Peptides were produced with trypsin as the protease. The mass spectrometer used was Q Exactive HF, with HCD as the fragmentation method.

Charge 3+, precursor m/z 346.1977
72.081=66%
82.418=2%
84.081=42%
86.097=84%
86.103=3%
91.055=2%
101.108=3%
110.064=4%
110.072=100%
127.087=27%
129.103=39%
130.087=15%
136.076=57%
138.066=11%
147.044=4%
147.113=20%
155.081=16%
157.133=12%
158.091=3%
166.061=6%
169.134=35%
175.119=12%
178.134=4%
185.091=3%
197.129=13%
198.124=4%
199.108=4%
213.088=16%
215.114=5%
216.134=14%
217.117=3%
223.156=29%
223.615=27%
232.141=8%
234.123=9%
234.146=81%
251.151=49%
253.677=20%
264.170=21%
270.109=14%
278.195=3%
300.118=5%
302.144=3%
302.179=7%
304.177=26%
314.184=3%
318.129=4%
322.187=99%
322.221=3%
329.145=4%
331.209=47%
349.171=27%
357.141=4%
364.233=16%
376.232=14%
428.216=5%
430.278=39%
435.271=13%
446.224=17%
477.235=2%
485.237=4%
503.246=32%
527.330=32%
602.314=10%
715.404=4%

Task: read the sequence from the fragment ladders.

For precursor m/z 346.1977 and charge 3+: neutral mass 1035.571 Da.

y series, read from the C-terminus, starting from water plus a proton (19.018):
y1 147.113: +128.095 = K
y2 234.146: +87.033 = S
y3 349.171: +115.025 = D
y4 446.224: +97.053 = P
y5 503.246: +57.022 = G
y6 602.314: +99.068 = V
y7 715.404: +113.090 = L/I
End of the y ladder to MH+: 321.17 = an unresolved gap

b ladder, starting at 1.007 for a proton, read from the N-terminus:
b ion 322.187: +321.180 = an unresolved gap
b ion 435.271: +113.084 = L/I

From these steps alone: [321.180]LVGPDSK. Leu and Ile weigh the same, so both are written L.

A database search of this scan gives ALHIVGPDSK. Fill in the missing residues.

321.180 Da is ALH, whose residues add up to 321.180.
Peptide mass: 1035.571 Da (calculated).

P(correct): 0.99
Assigned peaks:
| m/z | ion |
|---|---|
| 110.072 | immonium H |
| 322.187 | b3 |
| 86.097 | immonium L/I |
| 234.146 | y2 |
| 72.081 | immonium V |
| 251.151 | int(LH) |
| 84.081 | immonium K-NH3 |
| 129.103 | y1-H2O |
| 503.246 | y5 |
| 223.156 | int(LH-CO) |
| 127.087 | int(GP-CO) |
| 223.615 | y4^2+ |
| 349.171 | y3 |
| 304.177 | b3-H2O |
| 147.113 | y1 |
| 446.224 | y4 |
| 155.081 | int(GP) |
| 213.088 | int(PD) |
| 364.233 | int(LHI) |
| 130.087 | y1-NH3 |
| 216.134 | y2-H2O |
| 270.109 | int(GPD) |
| 435.271 | b4 |
| 157.133 | a2 |
| 602.314 | y6 |
| 300.118 | int(PDS) |
| 428.216 | y4-H2O |
| 485.237 | y5-H2O |
| 357.141 | int(GPDS) |
| 715.404 | y7 |
| 185.091 | int(PD-CO) |
| 217.117 | y2-NH3 |
| 101.108 | immonium K |